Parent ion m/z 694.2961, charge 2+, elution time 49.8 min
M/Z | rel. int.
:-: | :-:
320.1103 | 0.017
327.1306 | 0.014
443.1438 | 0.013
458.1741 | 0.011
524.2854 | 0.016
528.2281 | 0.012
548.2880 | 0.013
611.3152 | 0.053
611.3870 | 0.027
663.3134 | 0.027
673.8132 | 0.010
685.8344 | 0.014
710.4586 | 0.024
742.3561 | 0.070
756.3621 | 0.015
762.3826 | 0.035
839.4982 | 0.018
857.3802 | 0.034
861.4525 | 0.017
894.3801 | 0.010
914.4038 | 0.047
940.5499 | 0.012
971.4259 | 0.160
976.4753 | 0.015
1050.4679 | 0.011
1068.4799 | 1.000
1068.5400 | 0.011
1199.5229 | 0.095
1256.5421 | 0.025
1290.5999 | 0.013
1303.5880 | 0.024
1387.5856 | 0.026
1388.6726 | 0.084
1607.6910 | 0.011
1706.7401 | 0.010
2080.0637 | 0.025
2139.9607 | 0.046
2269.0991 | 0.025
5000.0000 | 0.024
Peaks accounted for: 524.2854: y4, 611.3152: y5, 742.3561: y6, 857.3802: y7, 914.4038: y8, 971.4259: y9, 1068.4799: y10, 1199.5229: y11, 1256.5421: y12, 320.1103: b3, 1050.4679: y10-H2O, 1387.5856: parent, 327.1306: int. PGGD, 458.1741: int. PGGDM
Sequence: MGMPGGDMSSYVR (confidence 99%)
Modifications: none
Precursor mass error: +3.3 ppm
Cleavages seen: 9 of 12
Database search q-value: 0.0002
Precursor neutral mass: 1386.578 Da

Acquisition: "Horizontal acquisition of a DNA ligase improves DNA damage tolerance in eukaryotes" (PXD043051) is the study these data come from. The sample was obtained from Adineta vaga. Recorded for this sample: material: whole animal soluble protein extract. The digest was prepared with trypsin. Spectra from timsTOF Pro.